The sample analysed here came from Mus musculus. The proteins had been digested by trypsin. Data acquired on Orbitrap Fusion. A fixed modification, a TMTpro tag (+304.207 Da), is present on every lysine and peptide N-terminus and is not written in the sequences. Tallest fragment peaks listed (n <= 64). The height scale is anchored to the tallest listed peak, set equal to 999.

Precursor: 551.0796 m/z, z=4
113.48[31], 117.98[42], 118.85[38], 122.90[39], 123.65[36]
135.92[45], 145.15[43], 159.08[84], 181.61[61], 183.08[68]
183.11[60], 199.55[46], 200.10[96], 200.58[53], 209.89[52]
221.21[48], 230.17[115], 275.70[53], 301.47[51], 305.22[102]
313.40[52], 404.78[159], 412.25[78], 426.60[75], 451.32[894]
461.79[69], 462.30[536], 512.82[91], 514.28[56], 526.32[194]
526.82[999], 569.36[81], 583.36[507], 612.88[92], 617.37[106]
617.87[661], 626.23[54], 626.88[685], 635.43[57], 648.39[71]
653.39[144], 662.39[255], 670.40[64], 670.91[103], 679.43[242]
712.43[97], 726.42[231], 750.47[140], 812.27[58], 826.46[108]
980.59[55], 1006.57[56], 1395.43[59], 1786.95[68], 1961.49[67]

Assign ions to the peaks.
b_4(2+) (526.82), y_1 (451.32), b_6(2+) (626.88), b_6-18(2+) (617.87), b_3(2+) (462.30), b_5(2+) (583.36), b_7(2+) (662.39), y_3 (679.43), b_8(2+) (726.42), b_2(2+) (404.78), b_7-18(2+) (653.39), y_4 (750.47), b_10(2+) (826.46), whole tag (305.22), int AQ (200.10), int SA (159.08), y_2(2+) (275.70)

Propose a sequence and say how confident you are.
AKDELSAQAEVK (very strong, 99%)

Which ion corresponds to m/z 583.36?
The annotation at m/z 583.36 is b_5(2+), which stands for the first 5 residues (AKDEL), charge 2+.